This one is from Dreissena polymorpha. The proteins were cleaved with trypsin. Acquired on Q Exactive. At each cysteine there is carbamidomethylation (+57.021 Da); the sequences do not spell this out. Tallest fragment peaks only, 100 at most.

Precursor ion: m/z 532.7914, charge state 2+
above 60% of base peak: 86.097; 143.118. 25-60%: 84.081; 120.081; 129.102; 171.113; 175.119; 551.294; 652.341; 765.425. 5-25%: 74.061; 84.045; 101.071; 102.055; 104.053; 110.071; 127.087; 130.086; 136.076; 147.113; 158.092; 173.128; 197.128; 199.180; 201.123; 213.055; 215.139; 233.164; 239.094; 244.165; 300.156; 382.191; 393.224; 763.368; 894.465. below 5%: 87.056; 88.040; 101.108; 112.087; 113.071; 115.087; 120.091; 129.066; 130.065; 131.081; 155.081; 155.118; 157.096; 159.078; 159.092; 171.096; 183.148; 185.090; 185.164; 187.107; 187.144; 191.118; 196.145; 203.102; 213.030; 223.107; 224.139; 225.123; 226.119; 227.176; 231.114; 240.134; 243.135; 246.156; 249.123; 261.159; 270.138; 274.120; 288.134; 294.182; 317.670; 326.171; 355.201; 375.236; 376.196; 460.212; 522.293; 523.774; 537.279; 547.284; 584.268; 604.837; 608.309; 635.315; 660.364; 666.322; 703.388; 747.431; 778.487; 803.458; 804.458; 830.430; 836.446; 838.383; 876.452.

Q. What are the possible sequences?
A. GLEITGTFAR - very high, 99%

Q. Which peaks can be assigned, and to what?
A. 86.097 [imm(L/I)], 143.118 [a2], 120.081 [imm(F)], 652.341 [y6], 171.113 [b2], 551.294 [y5], 765.425 [y7], 175.119 [y1], 300.156 [b3], 102.055 [imm(E)], 894.465 [y8], 84.045 [imm(E-H2O)], 215.139 [internal IT], 197.128 [internal IT-H2O], 74.061 [imm(T)], 158.092 [y1-NH3], 393.224 [y3], 243.135 [internal LE], 876.452 [y8-H2O], 317.670 [y6-H2O++], 112.087 [imm(R-NH3)], 246.156 [y2], 635.315 [y6-NH3], 249.123 [internal TF], 225.123 [internal LE-H2O], 231.114 [internal TF-H2O], 187.144 [internal IT-CO], 131.081 [internal TG-CO], 376.196 [y3-NH3], 159.078 [internal TG]

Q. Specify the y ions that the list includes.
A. y1, y2, y3, y5, y6, y7 and y8.

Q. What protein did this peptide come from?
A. Clathrin adaptor alpha/beta/gamma-adaptin appendage Ig-like subdomain domain-containing protein (DPMN_007483, A0A9D4MXF7), residues 32 to 41.

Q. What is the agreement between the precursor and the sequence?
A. The theoretical value, m/z 532.7904, yields a relative error of +1.9 ppm.